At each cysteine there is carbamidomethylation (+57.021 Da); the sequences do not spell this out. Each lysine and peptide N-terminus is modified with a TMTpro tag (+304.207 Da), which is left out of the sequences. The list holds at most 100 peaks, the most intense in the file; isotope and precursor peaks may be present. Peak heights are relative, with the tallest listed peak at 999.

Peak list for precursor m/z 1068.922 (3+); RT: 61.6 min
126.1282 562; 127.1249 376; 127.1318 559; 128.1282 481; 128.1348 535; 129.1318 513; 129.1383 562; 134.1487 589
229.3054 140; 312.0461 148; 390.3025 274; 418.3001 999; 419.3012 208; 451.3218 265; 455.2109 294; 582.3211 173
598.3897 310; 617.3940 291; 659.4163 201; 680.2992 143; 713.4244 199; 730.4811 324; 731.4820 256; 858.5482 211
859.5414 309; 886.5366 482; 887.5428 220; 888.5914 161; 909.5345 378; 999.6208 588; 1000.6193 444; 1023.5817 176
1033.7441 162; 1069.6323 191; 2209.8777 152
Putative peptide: IPGSINIPLDEVGEALQMNPVDFK
Estimated confidence: 90%
Formula: C132[13C]14H236N30[15N]4O43S
Theoretical neutral mass: 3203.7397 Da
Matched intensity: 73%
Bond coverage: 8 of 23
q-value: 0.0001
Observed mass: 3203.744 Da
Assigned peaks: 418.3001 b1, 134.1487 reporter, 999.6208 b7, 126.1282 reporter, 129.1383 reporter, 127.1318 reporter, 128.1348 reporter, 129.1318 reporter, 886.5366 b6, 128.1282 reporter, 1000.6193 b7 isotope, 909.5345 y5, 127.1249 reporter, 598.3897 y2, 390.3025 a1, 451.3218 y1, 887.5428 b6 isotope, 419.3012 b1 isotope, 713.4244 y3, 1023.5817 y6

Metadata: The sample originates from Mus musculus. The sample: material: medial prefrontal cortex. The enzyme used for digestion was trypsin. The peptides were measured on Orbitrap Fusion Lumos.